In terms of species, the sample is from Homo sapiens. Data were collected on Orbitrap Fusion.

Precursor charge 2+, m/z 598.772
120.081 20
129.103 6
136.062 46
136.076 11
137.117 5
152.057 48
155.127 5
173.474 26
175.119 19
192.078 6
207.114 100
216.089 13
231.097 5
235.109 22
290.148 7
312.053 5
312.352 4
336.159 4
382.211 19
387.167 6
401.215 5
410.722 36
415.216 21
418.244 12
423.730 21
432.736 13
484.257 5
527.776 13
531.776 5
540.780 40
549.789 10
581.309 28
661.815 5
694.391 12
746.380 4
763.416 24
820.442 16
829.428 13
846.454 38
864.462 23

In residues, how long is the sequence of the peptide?
9 residues long.

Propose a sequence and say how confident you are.
  SFTS[+79.9663]LYKDR (0.99)

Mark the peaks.
207.114 a(2)+
581.309 y(4)+
763.416 y(6)-H3PO4+
864.462 y(7)-H3PO4+
235.109 b(2)+
120.081 imm(F)
382.211 y(6)-H3PO4++
175.119 y(1)+
432.736 y(7)-H3PO4++
418.244 y(3)+
694.391 y(5)+
136.076 imm(Y)
549.789 parent-H3PO4++
290.148 y(2)+
401.215 y(3)-NH3+
336.159 b(3)+